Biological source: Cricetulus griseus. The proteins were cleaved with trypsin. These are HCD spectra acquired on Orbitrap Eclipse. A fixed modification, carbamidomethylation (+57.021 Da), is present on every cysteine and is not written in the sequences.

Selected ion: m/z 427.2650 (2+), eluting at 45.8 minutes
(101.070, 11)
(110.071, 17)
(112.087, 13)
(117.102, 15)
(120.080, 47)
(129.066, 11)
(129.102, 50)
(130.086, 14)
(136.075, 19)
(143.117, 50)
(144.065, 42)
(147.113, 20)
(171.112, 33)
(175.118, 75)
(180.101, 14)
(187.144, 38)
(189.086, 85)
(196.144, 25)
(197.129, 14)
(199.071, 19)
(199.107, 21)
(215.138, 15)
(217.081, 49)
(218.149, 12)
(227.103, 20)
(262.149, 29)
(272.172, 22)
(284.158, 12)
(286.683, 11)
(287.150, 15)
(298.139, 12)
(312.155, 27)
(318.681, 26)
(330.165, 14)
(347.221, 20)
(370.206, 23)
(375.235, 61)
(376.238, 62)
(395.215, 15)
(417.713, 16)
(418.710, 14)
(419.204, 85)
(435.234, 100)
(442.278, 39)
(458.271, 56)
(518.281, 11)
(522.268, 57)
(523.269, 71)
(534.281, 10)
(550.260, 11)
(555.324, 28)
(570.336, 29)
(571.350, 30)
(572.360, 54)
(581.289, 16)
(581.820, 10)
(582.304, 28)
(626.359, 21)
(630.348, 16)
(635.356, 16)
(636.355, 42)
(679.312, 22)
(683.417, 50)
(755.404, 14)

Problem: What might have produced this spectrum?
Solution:
1. AVLQAVPR (prob. 98%)

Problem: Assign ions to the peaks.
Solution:
imm(Q) 101.070
imm(R-NH3) 112.087
a2 143.117
b2 171.112
y1 175.118
y2 272.172
y4 442.278
y5 570.336
y6 683.417
Probably co-isolated: DTLM(ox)ISR (2+), giving b2 217.081, y2 262.149, b3 330.165, y3 375.235, y4 522.268, y5 635.356